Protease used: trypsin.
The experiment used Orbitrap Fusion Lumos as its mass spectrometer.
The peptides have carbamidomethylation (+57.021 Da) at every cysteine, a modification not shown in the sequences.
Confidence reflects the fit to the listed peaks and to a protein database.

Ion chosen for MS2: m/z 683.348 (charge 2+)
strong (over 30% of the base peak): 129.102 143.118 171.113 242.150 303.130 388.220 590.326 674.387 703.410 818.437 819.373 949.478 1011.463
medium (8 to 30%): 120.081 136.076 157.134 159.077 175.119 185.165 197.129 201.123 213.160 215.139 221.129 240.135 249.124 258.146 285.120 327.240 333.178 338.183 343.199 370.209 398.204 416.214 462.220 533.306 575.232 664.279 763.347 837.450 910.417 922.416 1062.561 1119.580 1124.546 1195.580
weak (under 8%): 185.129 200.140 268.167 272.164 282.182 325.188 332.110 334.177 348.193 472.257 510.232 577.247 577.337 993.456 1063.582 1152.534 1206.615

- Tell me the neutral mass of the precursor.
  The neutral mass is 1364.681 Da, from (m/z − 1.00728) × 2.

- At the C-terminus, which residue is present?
  Residue: alanine (A).

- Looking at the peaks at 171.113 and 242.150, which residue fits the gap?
  Difference 71.037, in line with alanine (A) (residue mass 71.037).

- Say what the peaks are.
  333.178 -> y3 +KDA; 462.220 -> y4 +E; 577.247 -> y5 +D; 664.279 -> y6 +S; 763.347 -> y7 +V; 910.417 -> y8 +F; 1011.463 -> y9 +T; 1124.546 -> y10 +I; 1195.580 -> y11 +A; 171.113 -> b2 +GL; 242.150 -> b3 +A; 993.456 -> y9-H2O; 143.118 -> a2; 332.110 -> internal SDE; 334.177 -> internal FVS; 348.193 -> internal TFV; 120.081 -> Imm-F

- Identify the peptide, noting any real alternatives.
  {"GLAITFVSDEKDA": "99%"}

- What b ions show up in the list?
  b2 and b3.